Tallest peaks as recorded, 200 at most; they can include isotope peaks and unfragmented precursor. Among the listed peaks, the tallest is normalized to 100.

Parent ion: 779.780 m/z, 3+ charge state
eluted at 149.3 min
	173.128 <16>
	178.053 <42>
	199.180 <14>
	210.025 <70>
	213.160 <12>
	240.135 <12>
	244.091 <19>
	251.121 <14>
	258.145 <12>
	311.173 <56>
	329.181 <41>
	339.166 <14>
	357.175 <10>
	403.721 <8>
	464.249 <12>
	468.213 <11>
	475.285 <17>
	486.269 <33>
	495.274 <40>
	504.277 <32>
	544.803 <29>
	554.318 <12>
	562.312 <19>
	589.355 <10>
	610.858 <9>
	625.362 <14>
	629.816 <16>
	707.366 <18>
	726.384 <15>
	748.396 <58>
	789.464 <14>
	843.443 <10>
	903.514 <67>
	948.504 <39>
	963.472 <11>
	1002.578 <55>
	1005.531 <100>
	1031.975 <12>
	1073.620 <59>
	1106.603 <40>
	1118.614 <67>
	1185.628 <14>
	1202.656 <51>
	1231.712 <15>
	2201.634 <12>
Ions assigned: a2 at 173.128, int VI at 213.160, y2-NH3 at 258.145, b3-H2O at 311.173, b3 at 329.181, int PAPPT at 464.249, y4 at 475.285, b10-H2O²⁺ at 495.274, b10²⁺ at 504.277, b11-H2O²⁺ at 544.803, y5 at 562.312, b6 at 625.362, y6 at 748.396, y8 at 948.504, y9 at 1005.531, b11 at 1106.603, y10 at 1118.614, y11 at 1231.712
Putative IDs: {"SLQKPAPPTSVIIGSLWSSLQK": 0.90}
Formula: C107H177N27O31; Monoisotopic mass: 2336.3104 Da; Intensity explained: 50%; Cleavages seen: 10 of 21; Source protein: Proteasome component Ecm29 N-terminal domain-containing protein (ecps-1, Q18983); Taxon: Caenorhabditis elegans
Probable co-eluting peptide: EGGIEAVNSILDTIK/2 at m/z 779.92, with b3 at 244.091, b4 at 357.175, y5 at 589.355, y7 at 789.464, y8 at 903.514, y9 at 1002.578, y10 at 1073.620, y11 at 1202.656

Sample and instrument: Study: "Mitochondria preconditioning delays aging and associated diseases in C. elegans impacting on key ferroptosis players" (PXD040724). The specimen is from Caenorhabditis elegans. About 4000 worms per sample lysed with a TissueLyser II, in-solution tryptic digestion, micro-SPE clean-up, LC-MS/MS on a Q Exactive. Sample details: material: whole worms; extract: tryptic digest of worm lysate. Proteins were proteolysed with trypsin. Analysis was carried out on Q Exactive.